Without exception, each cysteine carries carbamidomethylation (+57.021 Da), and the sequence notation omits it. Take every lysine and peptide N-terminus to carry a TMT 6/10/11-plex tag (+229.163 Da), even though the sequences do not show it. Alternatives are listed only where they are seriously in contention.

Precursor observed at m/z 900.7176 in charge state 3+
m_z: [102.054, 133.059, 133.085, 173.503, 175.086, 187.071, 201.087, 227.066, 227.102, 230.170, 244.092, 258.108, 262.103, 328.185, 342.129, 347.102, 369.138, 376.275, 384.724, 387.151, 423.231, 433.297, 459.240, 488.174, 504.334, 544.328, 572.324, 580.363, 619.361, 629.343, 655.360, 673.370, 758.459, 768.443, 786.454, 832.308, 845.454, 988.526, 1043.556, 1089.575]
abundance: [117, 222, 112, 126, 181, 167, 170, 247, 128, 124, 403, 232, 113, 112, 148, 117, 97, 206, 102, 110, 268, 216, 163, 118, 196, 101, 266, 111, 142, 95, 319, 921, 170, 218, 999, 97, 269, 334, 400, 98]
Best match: DNLTLW[Oxidation]TSDSAGEECDAAEGAEN - 40%
Peak identities:
imm E: 102.054
y1: 133.059
int GE: 187.071
int AE: 201.087
cleaved tag: 230.170
y2-H2O: 244.092
int AGE: 258.108
y2: 262.103
int CDA: 347.102
int AGEE: 387.151
b2: 459.240
a3: 544.328
b3: 572.324
b4-H2O: 655.360
b4: 673.370
a5: 758.459
b5-H2O: 768.443
b5: 786.454
b6: 988.526
b7: 1089.575

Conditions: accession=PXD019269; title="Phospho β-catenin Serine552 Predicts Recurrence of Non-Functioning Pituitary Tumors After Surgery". Sample organism: Homo sapiens. SDS lysis of frozen tumour tissue, pooling per subgroup, trypsin digestion, TMT 4-plex labelling, basic pH RP fractionation into 12 fractions, TiO2 phosphopeptide enrichment; nanoLC-MS/MS on Orbitrap Fusion/Velos, HCD, data-dependent. Conditions of this sample: material: pituitary tumour tissue; clinical group: non-functioning pituitary tumour; extract: TiO2 phosphopeptide enrichment; tmt channels: non-invasive/non-recurrent (126), invasive (127, 129), recurrent (130); fraction: bRPLC fraction 12. Cleaved with trypsin. MS2 fragmentation method: HCD.